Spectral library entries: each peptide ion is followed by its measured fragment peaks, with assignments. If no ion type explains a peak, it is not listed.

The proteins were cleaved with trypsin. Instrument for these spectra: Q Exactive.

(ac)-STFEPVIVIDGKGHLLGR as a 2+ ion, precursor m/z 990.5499
120.081[100%] immonium F
169.133[30%] int(PV-CO)
185.165[9%] int(VI-CO)
197.128[51%] int(PV)
213.087[45%] b2-H2O
213.160[8%] int(VI)
221.128[20%] int(TF-CO)
231.097[20%] b2
232.140[13%] y2
249.123[20%] int(TF)
277.118[33%] int(FE)
310.212[41%] int(PVI)
345.224[11%] y3
350.171[21%] a3
360.155[53%] b3-H2O
378.166[61%] b3
409.281[20%] int(PVIV)
458.309[9%] y4
489.198[9%] b4-H2O
507.208[26%] b4
595.367[8%] y5
604.261[9%] b5
639.388[10%] y12++
652.389[25%] y6
737.448[14%] y14++
820.479[8%] y8-NH3
837.505[100%] y8
952.533[34%] y9
1065.616[43%] y10
1164.685[45%] y11
1277.770[22%] y12
1473.892[52%] y14
Confidence: very strong